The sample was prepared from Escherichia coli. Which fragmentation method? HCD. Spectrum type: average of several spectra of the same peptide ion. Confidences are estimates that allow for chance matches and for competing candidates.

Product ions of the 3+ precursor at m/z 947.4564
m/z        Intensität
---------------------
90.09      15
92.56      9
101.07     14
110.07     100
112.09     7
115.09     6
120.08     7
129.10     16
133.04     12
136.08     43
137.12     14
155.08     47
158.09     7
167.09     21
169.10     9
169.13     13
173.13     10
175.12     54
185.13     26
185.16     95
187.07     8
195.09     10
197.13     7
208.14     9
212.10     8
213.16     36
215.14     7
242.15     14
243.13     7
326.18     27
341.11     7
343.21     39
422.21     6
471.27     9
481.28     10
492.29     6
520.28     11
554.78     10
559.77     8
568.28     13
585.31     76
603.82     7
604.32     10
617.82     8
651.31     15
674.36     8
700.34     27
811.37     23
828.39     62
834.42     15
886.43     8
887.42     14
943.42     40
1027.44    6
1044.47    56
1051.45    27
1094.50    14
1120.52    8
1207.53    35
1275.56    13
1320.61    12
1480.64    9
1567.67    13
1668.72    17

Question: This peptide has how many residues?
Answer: 26 amino acid residues.

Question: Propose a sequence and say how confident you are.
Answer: {"AEK(+8)LVAMGGIGHTSC(cam)LYTDQDNQPAR": "99%"}

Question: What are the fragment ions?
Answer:
101.07: immonium Q
110.07: immonium H
112.09: immonium R-NH3
133.04: immonium C(cam)
136.08: immonium Y
158.09: y1-NH3+
167.09: internal GH-CO
169.10: internal PA
175.12: y1+
185.16: internal LV-CO
195.09: internal GH
213.16: internal LV
326.18: y3-NH3+
343.21: y3+
471.27: y4+
568.28: y5-NH3+
585.31: y5+
700.34: y6+
811.37: y7-NH3+
828.39: y7+
943.42: y8+
1027.44: y9-NH3+
1044.47: y9+
1207.53: y10+
1320.61: y11+
1480.64: y12+
1567.67: y13+
1668.72: y14+

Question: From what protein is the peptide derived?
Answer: Bifunctional aldehyde-alcohol dehydrogenase AdhE (adhE, P0A9Q7), residues 356 to 381.

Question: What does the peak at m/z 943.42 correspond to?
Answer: m/z 943.42 = y8+; the last 8 residues (DQDNQPAR), charge 1+.

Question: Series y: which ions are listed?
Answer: y1, y3, y4, y5, y6, y7, y8, y9, y10, y11, y12, y13 and y14.